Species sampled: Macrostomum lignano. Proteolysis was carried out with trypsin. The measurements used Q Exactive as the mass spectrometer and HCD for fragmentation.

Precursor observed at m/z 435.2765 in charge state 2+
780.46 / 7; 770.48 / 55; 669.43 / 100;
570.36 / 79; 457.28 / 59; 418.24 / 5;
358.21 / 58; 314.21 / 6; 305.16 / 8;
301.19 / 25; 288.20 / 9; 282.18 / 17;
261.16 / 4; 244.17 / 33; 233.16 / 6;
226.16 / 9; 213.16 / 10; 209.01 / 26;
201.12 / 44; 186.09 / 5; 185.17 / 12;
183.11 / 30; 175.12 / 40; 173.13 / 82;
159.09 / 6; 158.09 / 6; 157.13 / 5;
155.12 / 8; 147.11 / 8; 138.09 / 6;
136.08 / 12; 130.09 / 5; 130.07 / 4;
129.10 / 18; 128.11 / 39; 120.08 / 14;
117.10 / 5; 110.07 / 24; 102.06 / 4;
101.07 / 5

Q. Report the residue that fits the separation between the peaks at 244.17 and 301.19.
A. With a residue mass of 57.02, glycine (G) matches the gap of 57.02.

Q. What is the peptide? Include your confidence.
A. VTVLVGGPK
How sure: 99%

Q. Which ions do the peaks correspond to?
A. y(1) (147.11); y(2) (244.17); y(3) (301.19); y(4) (358.21); y(5) (457.28); y(6) (570.36); y(7) (669.43); y(8) (770.48); b(2) (201.12); y(1)-H2O (129.10); y(1)-NH3 (130.09); y(2)-H2O (226.16); b(2)-H2O (183.11); b(3)-H2O (282.18); a(2) (173.13); int. VL-CO (185.17); int. VL (213.16); int. TVL (314.21)

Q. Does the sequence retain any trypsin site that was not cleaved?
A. Zero missed sites.